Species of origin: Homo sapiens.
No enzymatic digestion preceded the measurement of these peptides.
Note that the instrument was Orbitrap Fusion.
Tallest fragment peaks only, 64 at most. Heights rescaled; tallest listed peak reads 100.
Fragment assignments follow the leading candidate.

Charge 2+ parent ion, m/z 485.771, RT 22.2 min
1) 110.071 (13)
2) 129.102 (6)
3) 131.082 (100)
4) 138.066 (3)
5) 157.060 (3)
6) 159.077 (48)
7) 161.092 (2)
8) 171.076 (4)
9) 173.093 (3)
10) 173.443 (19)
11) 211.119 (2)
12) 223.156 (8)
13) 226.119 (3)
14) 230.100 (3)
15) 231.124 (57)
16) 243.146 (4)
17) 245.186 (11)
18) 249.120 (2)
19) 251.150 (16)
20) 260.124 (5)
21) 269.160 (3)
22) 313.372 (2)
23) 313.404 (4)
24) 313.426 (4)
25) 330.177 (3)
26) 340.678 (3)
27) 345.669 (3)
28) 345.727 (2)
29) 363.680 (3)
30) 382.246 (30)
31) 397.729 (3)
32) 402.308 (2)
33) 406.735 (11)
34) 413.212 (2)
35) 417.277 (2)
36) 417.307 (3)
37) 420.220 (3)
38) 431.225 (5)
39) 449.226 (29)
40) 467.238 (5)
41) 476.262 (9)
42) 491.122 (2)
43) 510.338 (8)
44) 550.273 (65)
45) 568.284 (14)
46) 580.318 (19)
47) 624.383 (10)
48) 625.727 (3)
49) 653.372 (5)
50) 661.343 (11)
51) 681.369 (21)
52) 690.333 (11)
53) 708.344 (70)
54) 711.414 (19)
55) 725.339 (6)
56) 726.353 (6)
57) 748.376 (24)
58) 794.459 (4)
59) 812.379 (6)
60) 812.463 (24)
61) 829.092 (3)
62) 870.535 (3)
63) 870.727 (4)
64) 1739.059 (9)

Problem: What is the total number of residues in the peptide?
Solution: 9 residues long.

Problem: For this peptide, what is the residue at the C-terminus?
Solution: L/I (leucine or isoleucine).

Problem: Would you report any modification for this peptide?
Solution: No, none to report.

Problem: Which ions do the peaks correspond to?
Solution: y2 (245.186) | y3 (382.246) | y4 (510.338) | y5 (624.383) | y6 (711.414) | y7 (812.463) | y7++ (406.735) | b2 (159.077) | b3 (260.124) | b7 (726.353) | b7++ (363.680) | b8++ (420.220) | y7-H2O (794.459) | y7-H2O++ (397.729) | b7-H2O (708.344) | a2 (131.082) | internal AT (173.093) | internal HL-CO (223.156) | internal NK (243.146) | internal HL (251.150) | internal SNK (330.177) | internal TSNK (431.225) | internal SNKH (467.238) | H immonium (110.071)

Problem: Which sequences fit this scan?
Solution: SATSNKHLL (99%)

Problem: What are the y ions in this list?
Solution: y2, y3, y4, y5, y6 and y7.

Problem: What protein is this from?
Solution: Putative gamma-taxilin 2 (TXLNGY, Q9BZA5), residues 33 to 41.

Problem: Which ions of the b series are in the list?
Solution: b2, b3, b7 and b8.

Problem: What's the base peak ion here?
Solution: m/z 131.082 is identified as a2, representing the first 2 residues (SA), charge 1+, minus CO.